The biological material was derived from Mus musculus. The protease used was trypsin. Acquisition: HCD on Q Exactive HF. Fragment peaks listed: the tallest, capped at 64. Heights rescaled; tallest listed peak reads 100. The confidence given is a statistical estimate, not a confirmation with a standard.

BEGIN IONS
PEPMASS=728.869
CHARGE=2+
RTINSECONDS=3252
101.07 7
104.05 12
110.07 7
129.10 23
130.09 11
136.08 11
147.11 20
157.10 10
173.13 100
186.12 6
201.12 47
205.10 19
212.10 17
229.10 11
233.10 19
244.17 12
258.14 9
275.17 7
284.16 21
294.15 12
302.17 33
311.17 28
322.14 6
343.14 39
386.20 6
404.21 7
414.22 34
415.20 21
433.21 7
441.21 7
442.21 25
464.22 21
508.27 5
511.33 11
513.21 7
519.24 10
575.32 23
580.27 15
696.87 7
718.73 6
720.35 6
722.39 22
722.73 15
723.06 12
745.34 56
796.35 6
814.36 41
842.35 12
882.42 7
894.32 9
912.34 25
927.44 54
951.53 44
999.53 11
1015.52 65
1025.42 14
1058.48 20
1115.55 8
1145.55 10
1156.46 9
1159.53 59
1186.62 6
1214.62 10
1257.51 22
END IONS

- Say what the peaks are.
  1015.52: y9 | 951.53: y9-CH4SO | 343.14: b3 | 414.22: a4 | 442.21: b4 | 129.10: y1-H2O | 575.32: y5 | 147.11: y1 | 294.15: y2 | 104.05: imm. M | 229.10: b2 | 511.33: y5-CH4SO | 130.09: y1-NH3 | 101.07: imm. Q | 696.87: precursor-CH4SO++ | 720.35: precursor-NH3++ | 508.27: y9++

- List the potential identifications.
  MPNVPNTQPAIM[Oxidation]K
Certainty: very high, 98%
Runners-up: none close

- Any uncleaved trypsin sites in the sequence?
  No site was missed.